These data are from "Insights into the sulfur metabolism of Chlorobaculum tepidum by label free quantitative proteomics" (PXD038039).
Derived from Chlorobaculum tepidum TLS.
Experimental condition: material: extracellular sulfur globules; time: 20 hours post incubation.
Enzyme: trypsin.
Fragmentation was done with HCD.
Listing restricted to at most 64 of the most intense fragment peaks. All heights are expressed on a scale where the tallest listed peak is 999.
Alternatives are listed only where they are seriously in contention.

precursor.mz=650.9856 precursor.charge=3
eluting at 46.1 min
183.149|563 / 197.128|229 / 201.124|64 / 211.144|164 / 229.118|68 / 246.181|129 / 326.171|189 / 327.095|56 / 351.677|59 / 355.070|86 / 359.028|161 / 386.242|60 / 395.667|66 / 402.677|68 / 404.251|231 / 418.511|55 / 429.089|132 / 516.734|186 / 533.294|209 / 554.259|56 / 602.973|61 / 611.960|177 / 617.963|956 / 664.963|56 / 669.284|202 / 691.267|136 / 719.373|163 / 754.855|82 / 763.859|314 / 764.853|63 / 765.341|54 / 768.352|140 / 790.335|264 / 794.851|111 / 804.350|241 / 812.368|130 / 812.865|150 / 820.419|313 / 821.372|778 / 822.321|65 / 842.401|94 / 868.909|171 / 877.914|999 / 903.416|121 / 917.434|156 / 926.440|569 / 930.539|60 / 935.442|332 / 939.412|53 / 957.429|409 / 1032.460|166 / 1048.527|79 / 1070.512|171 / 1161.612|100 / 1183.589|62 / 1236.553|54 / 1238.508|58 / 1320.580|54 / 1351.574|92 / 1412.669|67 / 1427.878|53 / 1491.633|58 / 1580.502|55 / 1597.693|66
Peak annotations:
y2+ +VK: 246.181
y4+ +GT: 404.251
y5+ +E: 533.294
y6+ +W: 719.373
y7+ +T: 820.419
y8+ +D: 935.442
y9+ +I: 1048.527
y10+ +L: 1161.612
y12+ +ND[Cation:Na]: 1412.669
y13++ +N: 763.859
y14++ +D: 821.372
y15++ +L: 877.914
y16++ +P: 926.440
y16+++: 617.963
b2+ +VP: 197.128
b7+: 790.335
b8+ +L: 903.416
y4-H2O+: 386.242
y6-NH3++: 351.677
y8-H2O+: 917.434
y13-H2O++: 754.855
y14-H2O++: 812.368
y14-NH3++: 812.865
y15-H2O++: 868.909
int. PL-CO: 183.149
int. TV: 201.124
int. PL: 211.144
int. LD: 229.118
int. PLD: 326.171
int. PLDNN: 554.259
int. PLDNND[Cation:Na]: 691.267
Sequence: VPLDNNDLIDTWEGTVK with a sodium ion in place of a proton (+21.982 Da); the site is not settled
Assignment confidence: probable, 90%
Also possible: -
Taxon: Chlorobaculum tepidum
Measured neutral mass: 1949.935 Da